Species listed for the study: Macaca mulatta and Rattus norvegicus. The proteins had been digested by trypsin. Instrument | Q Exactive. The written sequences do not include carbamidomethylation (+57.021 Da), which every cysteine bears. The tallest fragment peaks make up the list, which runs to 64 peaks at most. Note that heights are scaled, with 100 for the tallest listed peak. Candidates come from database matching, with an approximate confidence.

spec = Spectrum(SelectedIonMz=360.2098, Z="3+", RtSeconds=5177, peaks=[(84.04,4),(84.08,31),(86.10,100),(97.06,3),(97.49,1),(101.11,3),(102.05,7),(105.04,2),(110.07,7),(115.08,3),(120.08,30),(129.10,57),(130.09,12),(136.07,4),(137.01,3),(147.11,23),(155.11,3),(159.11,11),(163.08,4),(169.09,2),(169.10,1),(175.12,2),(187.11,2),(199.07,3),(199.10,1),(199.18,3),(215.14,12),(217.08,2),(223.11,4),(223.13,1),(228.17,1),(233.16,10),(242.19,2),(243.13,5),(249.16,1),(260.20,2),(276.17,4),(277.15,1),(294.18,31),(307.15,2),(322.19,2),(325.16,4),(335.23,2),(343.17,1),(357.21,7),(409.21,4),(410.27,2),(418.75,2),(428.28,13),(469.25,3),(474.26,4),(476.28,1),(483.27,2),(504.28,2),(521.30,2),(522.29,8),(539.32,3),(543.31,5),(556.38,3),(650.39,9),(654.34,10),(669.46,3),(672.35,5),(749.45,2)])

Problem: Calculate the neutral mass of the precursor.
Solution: Taking the proton mass 1.00728 off the m/z and then multiplying by 3 gives 1077.608 Da.

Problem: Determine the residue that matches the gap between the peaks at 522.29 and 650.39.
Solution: Spacing 128.10 -> lysine (K), residue mass 128.09.

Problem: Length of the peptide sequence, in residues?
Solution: The peptide is 9 residues long.

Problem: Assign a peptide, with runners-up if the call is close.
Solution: {"IESVKLDFK": "99%"}

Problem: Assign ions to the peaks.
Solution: y1 147.11; y2 294.18; y3 409.21; y4 522.29; y5 650.39; y6 749.45; y7++ 418.75; y8++ 483.27; b2 243.13; y1-H2O 129.10; y1-NH3 130.09; y2-H2O 276.17; y2-NH3 277.15; y4-H2O 504.28; y8-H2O++ 474.26; b5-H2O 539.32; a2 215.14; internal SV-CO 159.11; internal SV-H2O 169.10; internal SV 187.11; internal ES-H2O 199.07; internal ES 217.08; internal VK 228.17; internal KL 242.19; internal KLD 357.21; internal SVKL 428.28; imm(E-H2O) 84.04; imm(K-NH3) 84.08; imm(L/I) 86.10; imm(K) 101.11; imm(E) 102.05; imm(F) 120.08

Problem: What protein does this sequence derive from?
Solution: Microtubule-associated protein 2 (Map2, P15146, Rattus norvegicus), residues 1759 to 1767 (shared; other genes: 2).